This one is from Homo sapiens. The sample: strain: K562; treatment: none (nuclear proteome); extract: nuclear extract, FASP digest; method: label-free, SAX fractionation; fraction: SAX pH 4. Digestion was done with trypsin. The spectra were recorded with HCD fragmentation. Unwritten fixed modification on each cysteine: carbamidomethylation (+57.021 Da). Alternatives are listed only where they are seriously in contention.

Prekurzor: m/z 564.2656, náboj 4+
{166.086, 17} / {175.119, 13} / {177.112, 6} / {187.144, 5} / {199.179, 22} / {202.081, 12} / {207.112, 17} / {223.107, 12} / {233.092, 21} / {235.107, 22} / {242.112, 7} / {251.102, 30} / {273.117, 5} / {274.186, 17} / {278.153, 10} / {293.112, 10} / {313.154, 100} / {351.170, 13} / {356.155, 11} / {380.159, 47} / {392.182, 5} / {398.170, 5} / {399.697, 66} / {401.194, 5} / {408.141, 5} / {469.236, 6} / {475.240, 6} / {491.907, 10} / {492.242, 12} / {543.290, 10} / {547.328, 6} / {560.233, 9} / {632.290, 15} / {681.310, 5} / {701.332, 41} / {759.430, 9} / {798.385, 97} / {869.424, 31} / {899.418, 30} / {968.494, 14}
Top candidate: NSATLFSASDYEVAPPEYHR
Est. probability: 90%
Runners-up: n/a
Precursor mass error: -0.2 ppm; Intensity explained: 48%; Protein: Mortality factor 4-like protein 1 (MORF4L1, Q9UBU8); Location: 340-359; Species: Homo sapiens
Ion assignments: [(798.385, "y6"), (399.697, "y6(2+)"), (701.332, "y5"), (869.424, "y7"), (235.107, "internal FS"), (207.112, "internal FS-CO"), (968.494, "y8"), (175.119, "y1"), (351.170, "y5(2+)"), (202.081, "b2"), (356.155, "b4-H2O"), (293.112, "internal YE"), (469.236, "b5-H2O"), (475.240, "y3"), (273.117, "b3"), (408.141, "internal DYE"), (392.182, "internal YEV")]